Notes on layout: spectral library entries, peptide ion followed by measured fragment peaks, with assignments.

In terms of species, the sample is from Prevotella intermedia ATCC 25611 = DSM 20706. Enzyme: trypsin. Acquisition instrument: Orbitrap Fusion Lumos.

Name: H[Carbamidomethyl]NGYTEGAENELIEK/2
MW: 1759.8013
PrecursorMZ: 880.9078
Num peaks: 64
102.055 60 E immonium
129.102 111 y1-18
130.086 100 y1-17
147.113 226 y1
167.093 999 a1
195.088 37
215.140 39 internal EL-28
226.082 91 internal EN-18
240.135 53
243.134 41 internal EL
244.093 128 internal EN
258.146 332 y2-18
264.110 98
276.156 207 y2
281.136 36 a2
292.104 76 b2-17
309.131 484 b2
348.143 52 b3-18
357.178 45 internal NEL
366.154 47 b3
373.136 39 internal ENE
389.240 166 y3
444.187 37 b8^2
501.221 65 a4
502.325 123 y4
508.710 69 b9^2
529.217 151 b4
566.229 48
616.253 38
621.246 55 b11-18^2
621.740 68 b11-17^2
630.254 391
631.369 50 y5
685.552 31
734.506 29
759.308 178 b6
816.332 109 b7
863.394 43
863.896 58
869.350 35 b8-18
871.902 50 precursor-18^2
872.401 144 precursor-17^2
874.454 39 y7
887.367 198 b8
999.393 61
1002.518 67 y9
1016.411 314 b9
1065.425 30
1113.437 47 b10-17
1130.455 127 b10
1231.497 48 a11
1232.599 75 y11
1242.473 78 b11-17
1256.534 36
1259.499 370 b11
1337.539 49
1344.585 65 a12
1355.563 102 b12-17
1372.582 279 b12
1452.690 186 y13
1485.666 103 b13
1566.739 135 y14
1578.924 37
1614.716 47 b14
Probability correct: 90%

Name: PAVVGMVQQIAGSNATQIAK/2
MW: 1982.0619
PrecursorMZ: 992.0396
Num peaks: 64
129.102 87 y1-18
136.075 99
141.102 100 a2
147.113 125 y1
157.097 88 internal VG
169.097 625 b2
171.150 92
211.144 99
218.150 153 y2
226.119 101
228.134 83 internal VQ
256.166 276 internal VVG
261.156 167
266.125 99
268.166 790 b3
272.172 188
276.134 149
304.129 921
325.188 91
331.235 96 y3
339.239 122 a4
367.235 226 b4
374.240 160
375.203 246
387.207 101 internal VVGM
403.198 999
424.256 290 b5
456.228 85
458.262 166
475.288 365
479.298 183
490.234 89
501.303 87
516.283 135
517.285 270
555.296 441 b6
588.372 175
589.375 294
599.321 205
600.323 409
618.334 226
624.326 111
654.364 266 b7
713.408 165
745.423 136 y7
782.423 150 b8
832.454 96 y8
889.475 406 y9
910.483 179 b9
913.540 99
956.442 85
960.513 616 y10
971.476 109
974.541 205
1023.566 138 b10
1070.544 163
1073.597 327 y11
1184.627 152 y12-17
1201.654 270 y12
1312.689 204 y13-17
1329.713 309 y13
1428.784 277 y14
1616.841 313 y16
1715.915 111 y17
Probability correct: 99%

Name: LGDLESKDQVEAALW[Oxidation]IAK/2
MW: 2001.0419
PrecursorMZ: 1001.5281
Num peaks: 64
116.071 105
120.081 197
129.102 458 y1-18
130.086 172 y1-17
147.113 284 y1
148.926 317
157.133 130
171.113 109 b2
175.087 507
200.140 117 y2-18
201.123 168 y2-17
216.135 98 internal SK
218.150 587 y2
243.134 204 internal LE
244.093 178 internal DQ
270.161 336
286.140 999 b3
288.171 166 internal LW[Oxidation]-28
298.155 216
316.167 208 internal LW[Oxidation]
318.182 248
331.234 329 y3
369.193 121
371.229 258 a4
387.204 111 internal ALW[Oxidation]
389.186 122
389.219 183
399.224 121 b4
415.183 184 internal GDLE
417.221 253
515.298 729 y4-18
528.269 228 b5
533.308 195 y4
607.800 124 b11^2
614.276 128
615.297 112 b6
643.317 245 b12^2
646.394 110 y5
717.430 228 y6
743.389 170 b7
758.372 101
788.467 140 y7
840.412 242 b8-18
858.423 105 b8
871.438 101
917.510 183 y8
929.453 105
986.484 178 b9
1016.578 108 y9
1085.544 157 b10
1259.663 216 y11
1260.666 278 y11 M+1
1274.666 122
1275.663 208
1286.632 104
1316.697 136
1356.670 230 b13
1357.666 250 b13 M+1
1374.740 151
1379.521 116
1388.770 108
1469.754 154 b14
1474.790 195 y13
1475.793 225 y13 M+1
Probability correct: 90%

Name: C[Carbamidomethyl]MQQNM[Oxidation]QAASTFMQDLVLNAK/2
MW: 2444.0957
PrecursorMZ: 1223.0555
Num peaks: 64
129.102 123 y1-18
147.113 149 y1
178.248 89
216.080 243
218.150 277 y2
228.135 109 internal LN
240.098 83
244.093 76 internal QD
257.125 163 internal QQ
264.084 299 a2
292.079 295 b2
309.105 89
315.167 214 y3-17
328.188 73 internal DLV
332.193 647 y3
354.141 116
357.177 72 internal QDL
371.169 71 internal QQN
373.118 77
375.134 136 internal MQD
390.145 194 internal QNM[Oxidation]
420.138 489 b3
428.250 135 y4-17
437.167 136
445.277 999 y4
456.246 93 internal QDLV
461.181 86 internal NM[Oxidation]QA
500.192 96
501.177 179
508.218 77 internal TFMQ
518.203 128 internal QQNM[Oxidation]
522.203 77 internal FMQD
544.346 471 y5
548.198 210 b4
572.212 100
645.213 162 b5-17
657.429 310 y6
662.239 112 b5
700.268 130
728.253 81
745.278 86 b6-64
772.456 267 y7
792.248 198 b6-17
809.273 150 b6
883.487 87 y8-17
900.515 179 y8
920.304 76 b7-17
991.344 121 b8-17
993.468 72
1008.368 77 b8
1031.554 248 y9
1178.618 211 y10
1279.667 183 y11
1280.669 228 y11 M+1
1366.699 379 y12
1367.701 419 y12 M+1
1437.735 400 y13
1438.738 412 y13 M+1
1508.772 245 y14
1509.774 316 y14 M+1
1619.802 107 y15-17
1636.831 120 y15
1720.866 79
1834.907 93
Probability correct: 99%